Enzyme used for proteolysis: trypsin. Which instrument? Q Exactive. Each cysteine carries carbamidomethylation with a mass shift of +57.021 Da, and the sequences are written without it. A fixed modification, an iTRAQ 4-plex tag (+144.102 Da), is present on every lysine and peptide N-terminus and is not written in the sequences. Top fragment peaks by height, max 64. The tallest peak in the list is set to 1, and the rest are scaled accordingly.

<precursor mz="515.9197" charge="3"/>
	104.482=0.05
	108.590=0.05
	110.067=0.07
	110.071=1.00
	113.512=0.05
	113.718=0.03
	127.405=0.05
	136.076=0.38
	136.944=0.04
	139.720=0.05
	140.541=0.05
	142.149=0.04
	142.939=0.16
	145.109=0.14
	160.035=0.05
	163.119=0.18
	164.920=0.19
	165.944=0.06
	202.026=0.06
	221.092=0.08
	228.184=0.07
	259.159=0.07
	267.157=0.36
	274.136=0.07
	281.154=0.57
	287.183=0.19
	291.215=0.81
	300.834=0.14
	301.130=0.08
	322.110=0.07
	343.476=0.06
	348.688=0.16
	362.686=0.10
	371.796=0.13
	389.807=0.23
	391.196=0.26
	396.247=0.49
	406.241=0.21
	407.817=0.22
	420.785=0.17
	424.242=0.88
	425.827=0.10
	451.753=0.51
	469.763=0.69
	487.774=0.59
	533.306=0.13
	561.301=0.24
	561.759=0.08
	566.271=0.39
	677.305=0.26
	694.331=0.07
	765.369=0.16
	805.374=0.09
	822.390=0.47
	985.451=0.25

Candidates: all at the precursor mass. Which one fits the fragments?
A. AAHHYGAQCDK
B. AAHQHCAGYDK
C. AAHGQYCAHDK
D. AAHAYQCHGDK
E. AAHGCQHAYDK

Result: A, AAHHYGAQCDK. b and y ions that find a matching peak: 14 for A, 5 for B, 5 for C, 5 for D and 5 for E.

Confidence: secure
Annotated peaks: 110.071 (imm. H), 136.076 (imm. Y), 145.109 (intact tag), 221.092 (YG internal), 281.154 (b_4^2+), 287.183 (b_2), 291.215 (y_1), 301.130 (HY internal), 362.686 (b_5^2+), 391.196 (b_6^2+), 396.247 (a_3), 406.241 (y_2), 424.242 (b_3), 533.306 (a_4), 561.301 (b_4), 561.759 (y_8^2+), 566.271 (y_3), 677.305 (y_4-NH3), 694.331 (y_4), 765.369 (y_5), 822.390 (y_6), 985.451 (y_7)